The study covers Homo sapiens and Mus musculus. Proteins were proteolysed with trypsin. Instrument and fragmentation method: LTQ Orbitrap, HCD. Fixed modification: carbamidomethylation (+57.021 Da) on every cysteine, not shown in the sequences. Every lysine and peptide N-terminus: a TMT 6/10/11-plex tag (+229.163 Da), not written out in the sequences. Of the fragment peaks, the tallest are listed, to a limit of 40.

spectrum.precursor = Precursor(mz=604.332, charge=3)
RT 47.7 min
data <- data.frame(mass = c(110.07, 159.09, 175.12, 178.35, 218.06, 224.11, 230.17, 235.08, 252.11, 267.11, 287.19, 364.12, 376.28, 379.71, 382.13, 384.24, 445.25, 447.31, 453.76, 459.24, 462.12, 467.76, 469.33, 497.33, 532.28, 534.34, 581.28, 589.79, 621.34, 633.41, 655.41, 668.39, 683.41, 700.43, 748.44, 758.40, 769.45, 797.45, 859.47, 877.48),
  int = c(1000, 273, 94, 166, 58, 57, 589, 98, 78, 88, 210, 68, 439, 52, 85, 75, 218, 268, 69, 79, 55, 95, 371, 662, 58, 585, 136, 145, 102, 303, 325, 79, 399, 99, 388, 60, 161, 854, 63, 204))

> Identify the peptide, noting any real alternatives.
GPLWNHEDVSAK
Confidence in the match: confident

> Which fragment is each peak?
110.07 -> imm. H; 159.09 -> imm. W; 224.11 -> NH-CO internal; 230.17 -> cleaved tag; 252.11 -> NH internal; 267.11 -> HE internal; 287.19 -> b1; 364.12 -> HED-H2O internal; 376.28 -> y1; 382.13 -> HED internal; 384.24 -> b2; 447.31 -> y2; 459.24 -> b6-NH3++; 467.76 -> b6++; 469.33 -> a3; 497.33 -> b3; 532.28 -> b7++; 534.34 -> y3; 581.28 -> b8-NH3++; 589.79 -> b8++; 633.41 -> y4; 655.41 -> a4; 683.41 -> b4; 748.44 -> y5; 769.45 -> a5; 797.45 -> b5; 859.47 -> y6-H2O; 877.48 -> y6

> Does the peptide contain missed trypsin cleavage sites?
No missed sites.

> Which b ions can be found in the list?
b1, b2, b3, b4, b5, b6, b7 and b8.

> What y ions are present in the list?
y1, y2, y3, y4, y5 and y6.

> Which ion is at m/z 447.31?
The signal at m/z 447.31 is annotated y2: the last 2 residues (AK), charge 1+.